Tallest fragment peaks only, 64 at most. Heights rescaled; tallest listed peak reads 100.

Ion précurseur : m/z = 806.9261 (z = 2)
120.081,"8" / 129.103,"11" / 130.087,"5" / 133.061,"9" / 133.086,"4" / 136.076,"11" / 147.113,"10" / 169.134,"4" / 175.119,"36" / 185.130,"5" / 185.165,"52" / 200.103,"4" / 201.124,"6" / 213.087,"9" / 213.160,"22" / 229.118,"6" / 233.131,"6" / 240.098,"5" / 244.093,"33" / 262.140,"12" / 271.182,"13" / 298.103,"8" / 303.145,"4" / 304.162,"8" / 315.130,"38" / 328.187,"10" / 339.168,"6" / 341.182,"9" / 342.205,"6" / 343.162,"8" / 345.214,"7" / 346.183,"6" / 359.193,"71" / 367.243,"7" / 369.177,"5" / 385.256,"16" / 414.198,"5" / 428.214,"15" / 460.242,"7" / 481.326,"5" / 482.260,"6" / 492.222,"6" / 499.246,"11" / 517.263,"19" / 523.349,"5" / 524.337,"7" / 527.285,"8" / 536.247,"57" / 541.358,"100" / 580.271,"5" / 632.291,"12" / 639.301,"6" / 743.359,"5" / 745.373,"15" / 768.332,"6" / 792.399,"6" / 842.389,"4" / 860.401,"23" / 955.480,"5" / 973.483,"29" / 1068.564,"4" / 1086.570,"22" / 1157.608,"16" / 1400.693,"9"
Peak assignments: 147.113 (y1), 262.140 (y2), 359.193 (y3), 460.242 (y4), 517.263 (y5), 632.291 (y6), 745.373 (y7), 860.401 (y8), 973.483 (y9), 1086.570 (y10), 1157.608 (y11), 1400.693 (y13), 213.160 (b2), 328.187 (b3), 527.285 (b5), 129.103 (y1-H2O), 130.087 (y1-NH3), 341.182 (y3-H2O), 842.389 (y8-H2O), 955.480 (y9-H2O), 1068.564 (y10-H2O), 185.165 (a2), 185.130 (AL internal), 200.103 (QA internal), 201.124 (LD-CO internal), 213.087 (PD internal), 229.118 (LD internal), 244.093 (DQ internal), 315.130 (DQA internal), 342.205 (LLD internal), 343.162 (VDQ internal), 414.198 (VDQA internal), 428.214 (DQAL internal)
Peptide: LVDQALLDLDGTPDK
P(correct): 99%
Molecular formula: C70H117N17O26; Monoisotopic mass: 1611.8356 Da; Precursor mass error: +1.3 ppm; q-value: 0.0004; Neutral mass: 1611.838 Da

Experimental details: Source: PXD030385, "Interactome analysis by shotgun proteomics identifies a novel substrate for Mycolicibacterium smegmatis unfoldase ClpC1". The sample originates from Mycolicibacterium smegmatis MC2 155. The sample was digested using trypsin. Instrument of acquisition: Q Exactive.